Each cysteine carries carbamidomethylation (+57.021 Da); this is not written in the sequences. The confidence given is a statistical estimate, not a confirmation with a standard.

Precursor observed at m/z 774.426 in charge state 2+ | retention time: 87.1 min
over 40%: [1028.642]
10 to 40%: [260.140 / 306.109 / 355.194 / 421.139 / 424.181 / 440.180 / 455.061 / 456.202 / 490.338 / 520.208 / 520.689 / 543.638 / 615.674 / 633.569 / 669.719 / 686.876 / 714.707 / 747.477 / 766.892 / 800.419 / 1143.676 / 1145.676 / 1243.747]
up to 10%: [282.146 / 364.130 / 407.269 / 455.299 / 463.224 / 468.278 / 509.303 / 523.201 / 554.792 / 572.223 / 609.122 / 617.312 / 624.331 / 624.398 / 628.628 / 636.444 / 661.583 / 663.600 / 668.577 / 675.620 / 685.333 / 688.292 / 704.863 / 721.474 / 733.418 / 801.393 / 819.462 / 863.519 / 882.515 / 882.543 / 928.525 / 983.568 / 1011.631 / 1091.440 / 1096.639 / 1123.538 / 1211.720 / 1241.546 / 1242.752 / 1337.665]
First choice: SAM(+15.99)VDPAINLLFLK (prob. 0.90)
Intensity explained: 31% | Protein match: Pre-mRNA-splicing regulator WTAP (WTAP, F1MN80) | Residues: 110-123 | Organism: Bos taurus | Stretches of unproven order: S1-M3, P6-A7, N9-L11, F12-K14
Ion assignments: y(3) = 407.269 | y(6) = 747.477 | y(9) = 1028.642 | y(10) = 1143.676 | y(11) = 1242.752 | b(3) = 306.109 | b(5) = 520.208 | b(7) = 688.292 | b(8) = 801.393 | y(9)-NH3 = 1011.631 | y(12)-NH3²⁺ = 686.876

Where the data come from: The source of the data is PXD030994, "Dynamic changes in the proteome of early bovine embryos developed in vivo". Sample organism: Bos taurus. Protease used: trypsin. Mass spectrometer: timsTOF Pro.